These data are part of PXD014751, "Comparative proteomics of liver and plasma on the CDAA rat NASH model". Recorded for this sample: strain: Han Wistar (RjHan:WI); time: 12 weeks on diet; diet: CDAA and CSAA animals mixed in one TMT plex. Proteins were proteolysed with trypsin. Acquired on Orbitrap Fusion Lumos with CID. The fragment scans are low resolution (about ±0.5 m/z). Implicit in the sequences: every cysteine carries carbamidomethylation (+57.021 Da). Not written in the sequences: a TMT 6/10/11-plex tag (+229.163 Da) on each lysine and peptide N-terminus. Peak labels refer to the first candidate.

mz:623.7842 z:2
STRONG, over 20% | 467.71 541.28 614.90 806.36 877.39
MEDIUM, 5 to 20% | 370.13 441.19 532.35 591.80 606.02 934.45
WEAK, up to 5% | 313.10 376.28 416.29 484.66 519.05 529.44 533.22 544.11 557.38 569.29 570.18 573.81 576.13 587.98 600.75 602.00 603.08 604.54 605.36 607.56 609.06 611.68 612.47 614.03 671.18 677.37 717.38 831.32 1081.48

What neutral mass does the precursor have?
The value is 1245.554 Da, the product of (m/z − 1.00728) and 2.

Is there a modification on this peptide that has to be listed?
Yes, it has oxidation on M8.

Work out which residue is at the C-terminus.
Phenylalanine (F).

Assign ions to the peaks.
ion	m/z
y2	313.10
y3	370.13
y4	441.19
y5	570.18
y6	671.18
y7	831.32
b2	416.29
b4	677.37
b5	806.36
b6	877.39
b7	934.45
b8	1081.48
parent-H2O 2+	614.90

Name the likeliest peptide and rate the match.
SVCTEAGM[+15.9949]F (confidence 0.99)